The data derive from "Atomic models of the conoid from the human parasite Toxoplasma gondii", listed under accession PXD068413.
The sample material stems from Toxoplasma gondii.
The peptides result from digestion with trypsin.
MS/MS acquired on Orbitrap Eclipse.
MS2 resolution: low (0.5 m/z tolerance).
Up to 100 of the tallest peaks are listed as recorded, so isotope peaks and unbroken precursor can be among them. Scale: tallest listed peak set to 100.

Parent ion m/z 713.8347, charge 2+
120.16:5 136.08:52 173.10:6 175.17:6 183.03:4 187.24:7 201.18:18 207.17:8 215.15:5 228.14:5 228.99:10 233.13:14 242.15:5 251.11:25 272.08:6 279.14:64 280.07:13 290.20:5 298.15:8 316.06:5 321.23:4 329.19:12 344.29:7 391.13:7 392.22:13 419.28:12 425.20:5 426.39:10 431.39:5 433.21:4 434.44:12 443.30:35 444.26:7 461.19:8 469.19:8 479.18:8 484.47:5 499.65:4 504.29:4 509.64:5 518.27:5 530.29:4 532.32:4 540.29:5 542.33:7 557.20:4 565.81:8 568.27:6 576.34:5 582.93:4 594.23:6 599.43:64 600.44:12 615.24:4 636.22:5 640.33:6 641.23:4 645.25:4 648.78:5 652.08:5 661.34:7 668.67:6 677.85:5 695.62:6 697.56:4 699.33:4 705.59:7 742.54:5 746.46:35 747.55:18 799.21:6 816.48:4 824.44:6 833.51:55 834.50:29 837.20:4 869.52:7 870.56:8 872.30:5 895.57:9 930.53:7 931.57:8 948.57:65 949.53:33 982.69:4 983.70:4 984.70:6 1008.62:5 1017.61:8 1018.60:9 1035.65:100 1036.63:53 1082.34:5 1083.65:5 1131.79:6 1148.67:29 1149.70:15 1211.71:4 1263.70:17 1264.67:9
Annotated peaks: 175.17 (y1 +R), 329.19 (y3 +GP), 443.30 (y4 +N), 542.33 (y5 +V), 599.43 (y6 +G), 746.46 (y7 +F), 833.51 (y8 +S), 948.57 (y9 +D), 1035.65 (y10 +S), 1148.67 (y11 +L), 1263.70 (y12 +D), 279.14 (b2 +YD), 392.22 (b3 +L), 594.23 (b5 +SD), 426.39 (y4-NH3), 816.48 (y8-NH3), 930.53 (y9-H2O), 931.57 (y9-NH3), 1017.61 (y10-H2O), 1018.60 (y10-NH3), 565.81 (y11-H2O^2), 461.19 (b4-H2O), 576.34 (b5-H2O), 251.11 (a2), 120.16 (F immonium), 444.26 (y4 iso1), 600.44 (y6 iso1), 747.55 (y7 iso1), 834.50 (y8 iso1), 949.53 (y9 iso1), 1036.63 (y10 iso1), 1149.70 (y11 iso1), 1264.67 (y12 iso1)
Sequence: YDLSDSFGVNGPR
ID confidence: 99%
Close rivals: -
Chemical formula: C62H91N17O22
Cleavages seen: 11 of 12
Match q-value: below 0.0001
Measured neutral mass: 1425.655 Da